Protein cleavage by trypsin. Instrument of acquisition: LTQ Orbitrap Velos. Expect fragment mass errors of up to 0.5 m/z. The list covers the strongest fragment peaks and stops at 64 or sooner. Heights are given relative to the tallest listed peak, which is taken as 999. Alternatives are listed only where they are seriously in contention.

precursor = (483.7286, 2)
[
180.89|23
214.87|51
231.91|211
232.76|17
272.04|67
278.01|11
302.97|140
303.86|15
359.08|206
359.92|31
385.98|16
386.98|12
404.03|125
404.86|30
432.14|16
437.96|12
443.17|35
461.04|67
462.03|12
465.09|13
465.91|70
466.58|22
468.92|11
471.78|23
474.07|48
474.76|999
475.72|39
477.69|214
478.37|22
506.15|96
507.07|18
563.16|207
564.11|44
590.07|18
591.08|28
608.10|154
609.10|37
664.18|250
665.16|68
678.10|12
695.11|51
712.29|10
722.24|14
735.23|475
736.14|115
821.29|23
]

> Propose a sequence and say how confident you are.
1) CQATGFSPR, probability 0.99

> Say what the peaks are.
  214.87 b2-17
  231.91 b2
  272.04 y2
  302.97 b3
  359.08 y3
  359.92 y3 13C
  404.03 b4
  404.86 b4 13C
  443.17 b5-18
  461.04 b5
  462.03 b5 13C
  474.76 parent-18^2
  506.15 y4
  507.07 y4 13C
  563.16 y5
  564.11 y5 13C
  591.08 b6-17
  608.10 b6
  609.10 b6 13C
  664.18 y6
  665.16 y6 13C
  695.11 b7
  735.23 y7
  736.14 y7 13C

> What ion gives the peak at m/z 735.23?
That's y7 at m/z 735.23, in other words the last 7 residues (ATGFSPR), charge 1+.